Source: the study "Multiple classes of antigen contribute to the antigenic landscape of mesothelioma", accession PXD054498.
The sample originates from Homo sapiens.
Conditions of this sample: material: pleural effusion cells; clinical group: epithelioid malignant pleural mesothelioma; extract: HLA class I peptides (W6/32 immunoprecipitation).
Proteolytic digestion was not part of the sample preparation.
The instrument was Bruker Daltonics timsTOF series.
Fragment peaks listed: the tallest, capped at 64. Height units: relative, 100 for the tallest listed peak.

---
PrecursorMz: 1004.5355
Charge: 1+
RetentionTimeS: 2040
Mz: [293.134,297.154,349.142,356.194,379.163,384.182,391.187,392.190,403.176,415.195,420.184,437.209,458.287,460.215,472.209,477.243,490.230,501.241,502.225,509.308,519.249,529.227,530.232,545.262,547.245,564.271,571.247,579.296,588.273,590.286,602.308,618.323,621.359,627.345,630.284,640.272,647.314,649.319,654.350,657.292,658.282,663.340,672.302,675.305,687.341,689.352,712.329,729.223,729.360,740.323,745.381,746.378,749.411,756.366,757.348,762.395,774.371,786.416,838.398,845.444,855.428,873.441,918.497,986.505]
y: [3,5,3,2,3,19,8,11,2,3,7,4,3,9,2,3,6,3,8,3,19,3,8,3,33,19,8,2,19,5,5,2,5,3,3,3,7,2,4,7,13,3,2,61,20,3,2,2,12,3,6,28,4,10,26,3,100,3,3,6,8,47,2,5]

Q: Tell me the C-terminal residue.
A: L/I = leucine or isoleucine.

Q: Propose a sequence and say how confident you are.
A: SPAQYQVVL
Match confidence: secure

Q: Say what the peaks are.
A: 297.154: internal PAQ, 356.194: a4+, 384.182: b4+, 391.187: internal YQV, 420.184: internal QYQ, 458.287: y4+, 460.215: internal PAQY, 519.249: a5+, 529.227: b5-H2O+, 547.245: b5+, 588.273: internal PAQYQ, 621.359: y5+, 647.314: a6+, 657.292: b6-H2O+, 658.282: b6-NH3+, 675.305: b6+, 687.341: internal PAQYQV, 746.378: a7+, 749.411: y6+, 756.366: b7-H2O+, 757.348: b7-NH3+, 774.371: b7+, 845.444: a8+, 855.428: b8-H2O+, 873.441: b8+, 986.505: precursor-H2O+

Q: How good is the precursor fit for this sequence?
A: From the calculated m/z, 1004.5411, an error of -5.6 ppm follows.